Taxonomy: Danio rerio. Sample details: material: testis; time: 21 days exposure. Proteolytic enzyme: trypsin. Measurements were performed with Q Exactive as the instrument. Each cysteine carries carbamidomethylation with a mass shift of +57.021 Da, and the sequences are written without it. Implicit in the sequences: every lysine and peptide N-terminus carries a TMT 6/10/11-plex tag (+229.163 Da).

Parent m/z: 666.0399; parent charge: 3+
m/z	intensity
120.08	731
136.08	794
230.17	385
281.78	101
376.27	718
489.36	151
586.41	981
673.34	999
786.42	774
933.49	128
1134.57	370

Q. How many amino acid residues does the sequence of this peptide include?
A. A total of 13 residues.

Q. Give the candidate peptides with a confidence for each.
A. QAEDLFSNYIPLK (99%)

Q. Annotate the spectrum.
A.
immonium F	120.08
immonium Y	136.08
intact tag	230.17
y1	376.27
y2	489.36
y3	586.41
b4	673.34
b5	786.42
b6	933.49
b8	1134.57

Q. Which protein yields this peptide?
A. Proteasome activator complex subunit 2 (psme2, Q9PUC4), residues 27 to 39.

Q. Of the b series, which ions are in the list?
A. b4, b5, b6 and b8.